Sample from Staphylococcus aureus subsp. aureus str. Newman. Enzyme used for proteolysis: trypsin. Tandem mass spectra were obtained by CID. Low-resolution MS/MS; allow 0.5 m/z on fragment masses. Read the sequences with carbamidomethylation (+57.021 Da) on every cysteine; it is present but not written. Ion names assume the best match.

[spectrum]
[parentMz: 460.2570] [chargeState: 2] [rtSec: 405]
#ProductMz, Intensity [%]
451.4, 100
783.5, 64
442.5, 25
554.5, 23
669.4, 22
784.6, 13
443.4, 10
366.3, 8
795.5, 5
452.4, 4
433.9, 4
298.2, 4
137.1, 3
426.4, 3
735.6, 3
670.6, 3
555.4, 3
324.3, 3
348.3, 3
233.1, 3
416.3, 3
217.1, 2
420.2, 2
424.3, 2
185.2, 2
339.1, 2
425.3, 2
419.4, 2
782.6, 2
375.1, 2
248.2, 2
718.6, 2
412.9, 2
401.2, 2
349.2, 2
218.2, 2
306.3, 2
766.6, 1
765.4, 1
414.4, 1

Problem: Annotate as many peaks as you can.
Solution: 451.4: parent-H2O²⁺; 783.5: y6; 554.5: y4; 669.4: y5; 784.6: y6 M+1; 366.3: b3; 298.2: y2; 426.4: y3; 735.6: b6; 670.6: y5 M+1; 555.4: y4 M+1; 348.3: b3-H2O; 233.1: b2-H2O; 185.2: y1; 765.4: y6-H2O

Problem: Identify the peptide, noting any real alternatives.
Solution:
1) K[+8.0142]NDQQIR[+10.0083] | 0.99

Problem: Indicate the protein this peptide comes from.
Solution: Large ribosomal subunit protein uL1 (rplA, A6QEJ0), residues 54 to 60.

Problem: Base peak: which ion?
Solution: The ion observed at m/z 451.4 is parent-H2O²⁺. It represents the whole peptide after loss of water.

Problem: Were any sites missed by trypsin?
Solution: None present.

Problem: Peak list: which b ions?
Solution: b3 and b6.